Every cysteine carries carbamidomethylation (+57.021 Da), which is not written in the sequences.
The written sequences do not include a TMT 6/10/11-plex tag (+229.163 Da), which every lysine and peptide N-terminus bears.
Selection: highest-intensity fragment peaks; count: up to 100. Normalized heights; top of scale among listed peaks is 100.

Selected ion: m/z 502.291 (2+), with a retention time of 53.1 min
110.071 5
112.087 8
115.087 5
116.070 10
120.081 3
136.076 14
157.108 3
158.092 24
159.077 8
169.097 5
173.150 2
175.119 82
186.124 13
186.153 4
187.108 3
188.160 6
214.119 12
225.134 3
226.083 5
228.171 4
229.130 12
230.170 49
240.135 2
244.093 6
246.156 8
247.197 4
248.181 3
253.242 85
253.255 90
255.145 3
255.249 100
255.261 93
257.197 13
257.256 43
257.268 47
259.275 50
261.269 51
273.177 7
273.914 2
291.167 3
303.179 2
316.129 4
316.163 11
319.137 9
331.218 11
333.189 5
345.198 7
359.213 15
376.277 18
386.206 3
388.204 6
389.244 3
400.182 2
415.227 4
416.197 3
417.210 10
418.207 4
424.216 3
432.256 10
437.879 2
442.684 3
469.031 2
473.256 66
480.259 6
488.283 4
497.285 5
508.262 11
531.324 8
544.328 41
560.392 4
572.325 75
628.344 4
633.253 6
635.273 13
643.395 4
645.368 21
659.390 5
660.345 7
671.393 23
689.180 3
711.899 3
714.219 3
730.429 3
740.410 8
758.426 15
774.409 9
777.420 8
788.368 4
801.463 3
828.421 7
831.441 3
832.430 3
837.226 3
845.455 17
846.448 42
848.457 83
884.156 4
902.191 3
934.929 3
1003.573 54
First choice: ENVVSAR [almost certain, 99%]
Modifications: only the fixed ones | Formula: C39[13C]4H75N12[15N]O14 | Monoisotopic mass: 1002.5661 Da | Explained intensity: 35% | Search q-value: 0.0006 | Precursor neutral mass: 1002.567 Da | Order not fixed by the main ion series: none
Matched peaks: 112.087 (immonium R-NH3), 157.108 (y1-H2O), 158.092 (y1-NH3), 175.119 (y1), 229.130 (y2-NH3), 230.170 (intact tag), 246.156 (y2), 316.163 (y3-NH3), 331.218 (a1), 333.189 (y3), 359.213 (b1), 415.227 (y4-NH3), 432.256 (y4), 473.256 (b2), 531.324 (y5), 544.328 (a3), 572.325 (b3), 628.344 (y6-NH3), 643.395 (a4), 645.368 (y6), 671.393 (b4), 730.429 (a5), 740.410 (b5-H2O), 758.426 (b5), 1003.573 (prec)

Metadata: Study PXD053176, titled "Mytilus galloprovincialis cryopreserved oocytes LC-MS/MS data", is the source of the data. Taxon: Mytilus galloprovincialis. The sample: material: oocytes; multiplexed conditions: seawater control, DMSO 1.5 M, ethylene glycol 1.5 M, each cryoprotectant with flash freezing or monitored slow freezing; fraction: 2. Peptides were produced with trypsin as the protease. Instrument for these spectra: LTQ Orbitrap Elite.